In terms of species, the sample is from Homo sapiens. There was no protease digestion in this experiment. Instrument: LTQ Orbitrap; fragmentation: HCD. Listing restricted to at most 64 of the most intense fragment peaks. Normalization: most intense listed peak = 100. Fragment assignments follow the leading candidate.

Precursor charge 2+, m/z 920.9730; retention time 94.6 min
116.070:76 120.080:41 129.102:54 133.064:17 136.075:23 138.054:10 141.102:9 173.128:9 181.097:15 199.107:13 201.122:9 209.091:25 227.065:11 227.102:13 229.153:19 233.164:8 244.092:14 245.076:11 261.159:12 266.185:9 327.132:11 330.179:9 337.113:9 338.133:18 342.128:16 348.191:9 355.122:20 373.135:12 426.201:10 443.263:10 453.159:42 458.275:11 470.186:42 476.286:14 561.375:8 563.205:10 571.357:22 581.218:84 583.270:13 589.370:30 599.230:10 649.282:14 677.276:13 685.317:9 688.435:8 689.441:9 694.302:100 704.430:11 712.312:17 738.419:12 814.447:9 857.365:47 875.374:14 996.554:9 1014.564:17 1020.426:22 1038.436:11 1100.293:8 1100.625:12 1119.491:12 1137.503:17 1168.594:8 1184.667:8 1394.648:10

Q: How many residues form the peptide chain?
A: A total of 15 residues.

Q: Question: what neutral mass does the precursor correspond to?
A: 1839.931 Da; that is (m/z − 1.00728) times 2.

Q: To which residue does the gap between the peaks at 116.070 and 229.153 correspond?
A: Here the gap is 113.083, a match for leucine or isoleucine (L/I) with its residue mass of 113.084.

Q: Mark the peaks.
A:
y1 116.070
imm F 120.080
imm Y 136.075
int. LS-CO 173.128
a2 199.107
int. LS 201.122
b2-H2O 209.091
int. ED-H2O 227.065
b2 227.102
y2 229.153
int. FL-CO 233.164
int. DQ 244.092
int. ED 245.076
int. FL 261.159
int. YY 327.132
int. FLS-H2O 330.179
b3-H2O 338.133
int. PED 342.128
int. FLS 348.191
int. EDQ-H2O 355.122
int. EDQ 373.135
int. YYV 426.201
b4-H2O 453.159
int. PEDQ 470.186
int. KFLS 476.286
b5-H2O 581.218
int. PEDQL 583.270
b5 599.230
b6-H2O 694.302
y6 704.430
b6 712.312
b7-H2O 857.365
b7 875.374
b8-H2O 1020.426
b8 1038.436
b9-H2O 1119.491
b9 1137.503
b11-H2O 1394.648

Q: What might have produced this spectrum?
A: EPEDQLYYVKFLSLP (very high)

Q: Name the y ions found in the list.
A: y1, y2 and y6.

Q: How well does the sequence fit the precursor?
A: The calculated value is m/z 920.9720, and the resulting error is +1.1 ppm.

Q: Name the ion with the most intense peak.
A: m/z 694.302 is assigned as b6-H2O, that is, the first 6 residues (EPEDQL), charge 1+ after loss of water.